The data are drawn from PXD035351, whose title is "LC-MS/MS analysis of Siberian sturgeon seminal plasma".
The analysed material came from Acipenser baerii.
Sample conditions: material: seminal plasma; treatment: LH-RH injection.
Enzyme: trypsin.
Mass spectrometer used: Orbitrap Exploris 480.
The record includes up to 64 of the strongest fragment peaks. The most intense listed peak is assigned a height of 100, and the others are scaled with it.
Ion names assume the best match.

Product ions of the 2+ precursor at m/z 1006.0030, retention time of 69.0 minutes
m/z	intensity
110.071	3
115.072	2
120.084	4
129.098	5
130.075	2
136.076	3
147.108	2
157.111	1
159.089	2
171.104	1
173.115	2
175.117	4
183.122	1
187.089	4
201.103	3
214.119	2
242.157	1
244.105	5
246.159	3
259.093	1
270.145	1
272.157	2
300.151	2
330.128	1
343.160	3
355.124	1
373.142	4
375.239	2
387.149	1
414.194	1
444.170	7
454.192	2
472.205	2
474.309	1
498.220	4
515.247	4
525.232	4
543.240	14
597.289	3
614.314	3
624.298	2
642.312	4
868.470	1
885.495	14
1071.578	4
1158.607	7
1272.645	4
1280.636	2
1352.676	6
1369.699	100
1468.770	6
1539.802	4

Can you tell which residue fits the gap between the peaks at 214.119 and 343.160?
The difference is 129.041, which corresponds to glutamate (E), residue mass 129.043.

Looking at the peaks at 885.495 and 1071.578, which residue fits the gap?
Observed difference: 186.083. Matching residue: tryptophan (W). Residue mass: 186.079.

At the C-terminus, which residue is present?
R, that is, arginine.

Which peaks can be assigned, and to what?
* 159.089 = imm W
* 175.117 = y1
* 214.119 = b3
* 259.093 = int EE
* 330.128 = int EEA
* 343.160 = b4
* 375.239 = y3
* 387.149 = int GEEA
* 454.192 = b5-18
* 472.205 = b5
* 474.309 = y4
* 515.247 = a6
* 525.232 = b6-18
* 543.240 = b6
* 614.314 = a7
* 624.298 = b7-18
* 642.312 = b7
* 868.470 = y7-17
* 885.495 = y7
* 1071.578 = y8
* 1158.607 = y9
* 1272.645 = y10
* 1352.676 = y11-17
* 1369.699 = y11
* 1468.770 = y12
* 1539.802 = y13

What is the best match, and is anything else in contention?
VGGEEAVPNSWPWQVSLR
Confidence: confident
Alternatives: none in contention

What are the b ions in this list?
b3, b4, b5, b6 and b7.

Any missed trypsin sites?
It has none.

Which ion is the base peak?
That peak, m/z 1369.699, is y11: the last 11 residues (PNSWPWQVSLR), charge 1+.